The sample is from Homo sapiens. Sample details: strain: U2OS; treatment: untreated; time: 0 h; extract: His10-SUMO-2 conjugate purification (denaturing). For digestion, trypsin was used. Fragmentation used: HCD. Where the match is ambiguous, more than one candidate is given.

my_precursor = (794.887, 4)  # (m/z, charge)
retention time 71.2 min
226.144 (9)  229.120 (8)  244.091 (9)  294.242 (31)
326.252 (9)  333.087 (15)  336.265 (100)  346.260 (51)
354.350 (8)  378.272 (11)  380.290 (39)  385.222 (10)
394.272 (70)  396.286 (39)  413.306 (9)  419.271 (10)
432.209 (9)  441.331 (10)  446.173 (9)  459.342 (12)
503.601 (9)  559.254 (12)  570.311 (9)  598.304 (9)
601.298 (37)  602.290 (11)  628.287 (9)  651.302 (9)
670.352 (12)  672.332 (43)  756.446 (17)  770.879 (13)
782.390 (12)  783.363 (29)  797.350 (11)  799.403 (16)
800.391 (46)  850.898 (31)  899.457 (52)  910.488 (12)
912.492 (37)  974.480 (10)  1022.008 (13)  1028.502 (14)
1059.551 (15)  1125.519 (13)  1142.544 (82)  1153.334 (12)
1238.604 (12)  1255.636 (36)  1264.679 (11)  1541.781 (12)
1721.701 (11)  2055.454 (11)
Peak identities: [(385.222, "y3+"), (601.298, "y5+"), (672.332, "y6+"), (800.391, "y7+"), (899.457, "y8+"), (1028.502, "y9+"), (1142.544, "y10+"), (1255.636, "y11+"), (770.879, "y14++"), (850.898, "y15++"), (670.352, "b6+"), (799.403, "b7+"), (912.492, "b8+"), (1059.551, "b9+"), (783.363, "y7-NH3+"), (1125.519, "y10-NH3+"), (1238.604, "y11-NH3+"), (782.390, "b7-NH3+"), (229.120, "int. DL"), (244.091, "int. NE"), (333.087, "int. C[Carbamidomethyl]GD"), (446.173, "int. LC[Carbamidomethyl]GD")]
Rank 1: TIQNGRELFESSLC[Carbamidomethyl]GDLLNEVQASEHTK at M+1
Probability: 90%
Modified residues: carbamidomethylation on C14
Chemical formula: C133H215N39O49S
Intensity explained: 48%
Cleavages seen: 14 of 27
Observed mass: 3175.519 Da (M+1 peak)
Order not shown by the fragments: T1-R6, E10-L13, G15-L17, S24-E25, H26-K28